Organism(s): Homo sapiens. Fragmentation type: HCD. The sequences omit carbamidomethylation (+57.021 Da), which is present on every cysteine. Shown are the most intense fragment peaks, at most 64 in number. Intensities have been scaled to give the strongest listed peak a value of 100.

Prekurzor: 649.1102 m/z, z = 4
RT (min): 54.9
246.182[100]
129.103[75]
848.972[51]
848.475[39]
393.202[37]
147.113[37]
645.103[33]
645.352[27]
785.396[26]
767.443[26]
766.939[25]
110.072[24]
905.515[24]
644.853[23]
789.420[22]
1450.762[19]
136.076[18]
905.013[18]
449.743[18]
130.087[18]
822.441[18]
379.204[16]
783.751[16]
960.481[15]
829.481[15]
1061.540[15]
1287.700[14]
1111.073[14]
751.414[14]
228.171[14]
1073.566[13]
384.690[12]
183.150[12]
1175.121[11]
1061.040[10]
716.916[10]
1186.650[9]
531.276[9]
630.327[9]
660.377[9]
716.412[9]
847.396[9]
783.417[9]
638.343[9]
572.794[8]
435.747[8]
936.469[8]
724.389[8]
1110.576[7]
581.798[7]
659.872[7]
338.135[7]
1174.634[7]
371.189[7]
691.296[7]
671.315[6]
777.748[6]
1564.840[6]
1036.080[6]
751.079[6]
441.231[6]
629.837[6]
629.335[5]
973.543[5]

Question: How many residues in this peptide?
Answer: The peptide has 22 residues.

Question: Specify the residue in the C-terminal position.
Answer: The residue is lysine (K).

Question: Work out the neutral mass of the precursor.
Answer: Taking the proton mass 1.00728 off the m/z and then multiplying by 4 gives 2592.412 Da.

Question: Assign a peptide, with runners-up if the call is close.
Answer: KVDGFTHLYTLILRPDLSYDVK
Confidence: 99%

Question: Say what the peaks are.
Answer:
147.113: y1 +K
246.182: y2 +V
724.389: y6
936.469: y8 +PD
659.872: y11++ +ILR
716.412: y12++ +L
766.939: y13++ +T
848.475: y14++ +Y
905.013: y15++ +L
973.543: y16++ +H
751.079: y19+++ +GFT
789.420: y20+++ +D
822.441: y21+++ +V
228.171: b2 +KV
785.396: b7
393.202: b7++
449.743: b8++ +L
1061.540: b9 +Y
531.276: b9++
581.798: b10++ +T
638.343: b11++ +L
829.481: b14++ +ILR
783.417: b20+++
129.103: y1-H2O
130.087: y1-NH3
1175.121: y20-NH3++
630.327: b6-H2O
384.690: b7-NH3++
441.231: b8-NH3++
572.794: b10-H2O++
629.335: b11-H2O++
644.853: parent-NH3++++
691.296: internal-PDLSYD
110.072: H immonium
136.076: Y immonium
629.837: b11-H2O++ iso1
645.103: parent-NH3++++ iso1
645.352: parent-NH3++++ iso2
660.377: y11++ iso1
716.916: y12++ iso1
751.414: y19+++ iso1
767.443: y13++ iso1
783.751: b20+++ iso1
848.972: y14++ iso1
905.515: y15++ iso1

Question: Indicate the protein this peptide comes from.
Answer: Calreticulin-3 (CALR3, Q96L12), residues 164 to 185.

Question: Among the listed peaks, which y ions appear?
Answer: y1, y2, y6, y8, y11, y12, y13, y14, y15, y16, y19, y20 and y21.

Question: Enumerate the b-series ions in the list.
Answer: b2, b7, b8, b9, b10, b11, b14 and b20.

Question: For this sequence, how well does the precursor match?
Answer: +6.4 ppm, based on a calculated m/z of 649.1061.